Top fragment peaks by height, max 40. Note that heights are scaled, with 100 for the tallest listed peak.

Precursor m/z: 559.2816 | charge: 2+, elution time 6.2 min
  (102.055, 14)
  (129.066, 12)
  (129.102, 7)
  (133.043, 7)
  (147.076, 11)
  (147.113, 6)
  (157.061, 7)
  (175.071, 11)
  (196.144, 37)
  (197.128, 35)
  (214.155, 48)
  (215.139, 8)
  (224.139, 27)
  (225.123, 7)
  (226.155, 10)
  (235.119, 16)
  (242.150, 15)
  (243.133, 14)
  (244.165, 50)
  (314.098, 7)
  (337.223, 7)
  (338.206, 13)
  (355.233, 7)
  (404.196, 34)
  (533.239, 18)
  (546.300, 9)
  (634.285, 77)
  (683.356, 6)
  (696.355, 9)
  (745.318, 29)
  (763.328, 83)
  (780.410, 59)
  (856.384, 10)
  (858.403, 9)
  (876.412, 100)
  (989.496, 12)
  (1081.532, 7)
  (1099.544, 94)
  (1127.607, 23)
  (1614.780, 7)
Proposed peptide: QLLETEC[Carbamidomethyl]PK
Probability: 0.99
Explained intensity: 65%
Backbone bonds with an ion: 8 of 8
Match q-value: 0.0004
Residues whose order the peaks leave open: none
Assigned peaks: {"imm. E": 102.055, "y1-H2O": 129.102, "imm. C(cam)": 133.043, "y1": 147.113, "a2": 214.155, "internal LE-CO": 215.139, "b2-H2O": 224.139, "b2-NH3": 225.123, "y2-H2O": 226.155, "b2": 242.150, "internal LE": 243.133, "y2": 244.165, "b3-H2O": 337.223, "b3-NH3": 338.206, "b3": 355.233, "y3": 404.196, "y4": 533.239, "y5": 634.285, "b6-H2O": 696.355, "y6-H2O": 745.318, "y6": 763.328, "b7-H2O": 856.384, "y7-H2O": 858.403, "y7": 876.412, "y8": 989.496}

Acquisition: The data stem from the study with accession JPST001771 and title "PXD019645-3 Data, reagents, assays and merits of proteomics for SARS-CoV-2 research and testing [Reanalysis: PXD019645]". Conditions of this sample: material: cells. Peptides were produced with trypsin as the protease. Measured on Orbitrap Fusion Lumos.